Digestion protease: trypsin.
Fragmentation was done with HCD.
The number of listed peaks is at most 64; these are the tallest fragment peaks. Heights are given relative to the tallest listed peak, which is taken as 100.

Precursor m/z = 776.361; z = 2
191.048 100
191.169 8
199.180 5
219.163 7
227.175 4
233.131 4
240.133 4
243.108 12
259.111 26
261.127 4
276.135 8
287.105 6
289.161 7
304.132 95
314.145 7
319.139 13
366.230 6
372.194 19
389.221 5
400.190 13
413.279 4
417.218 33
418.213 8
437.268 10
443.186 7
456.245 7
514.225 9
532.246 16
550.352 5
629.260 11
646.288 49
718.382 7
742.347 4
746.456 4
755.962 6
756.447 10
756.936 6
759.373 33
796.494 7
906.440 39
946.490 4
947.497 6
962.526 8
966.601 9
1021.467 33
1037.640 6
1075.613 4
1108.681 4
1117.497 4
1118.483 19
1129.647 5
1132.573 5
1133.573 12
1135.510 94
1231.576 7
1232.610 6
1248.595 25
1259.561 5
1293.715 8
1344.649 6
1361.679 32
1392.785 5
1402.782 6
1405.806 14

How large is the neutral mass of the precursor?
Evaluating 2 × (m/z − 1.00728) gives 1550.707 Da.

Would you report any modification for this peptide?
Yes. To be listed: carbamylation on the N-terminus and oxidation on M1.

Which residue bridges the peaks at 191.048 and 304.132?
Between the peaks lies a gap of 113.084, matching leucine or isoleucine (L/I), for which the residue mass is 113.084.

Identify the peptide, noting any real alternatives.
1) (+43.01)-M(+15.99)LLNDFLNDQNR (very high)

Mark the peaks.
y(2) 289.161, y(4) 532.246, y(6) 759.373, y(8) 1021.467, y(10) 1248.595, y(11) 1361.679, b(1) 191.048, b(2) 304.132, b(3) 417.218, b(5) 646.288, b(7) 906.440, b(9) 1135.510, y(3)-NH3 400.190, y(6)-NH3 742.347, y(10)-NH3 1231.576, y(11)-NH3 1344.649, b(2)-CH4SO 240.133, b(5)-NH3 629.260, b(9)-H2O 1117.497, b(9)-NH3 1118.483, a(2) 276.135, a(3) 389.221, internal LL-CO 199.180, internal LL 227.175, internal QN 243.108, internal LLND 456.245

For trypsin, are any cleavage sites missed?
Missed sites: 0.

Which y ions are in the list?
y2, y4, y6, y8, y10 and y11.

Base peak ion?
m/z 191.048 is labelled b(1), which refers to the first residue (M), charge 1+.

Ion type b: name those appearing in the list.
b1, b2, b3, b5, b7 and b9.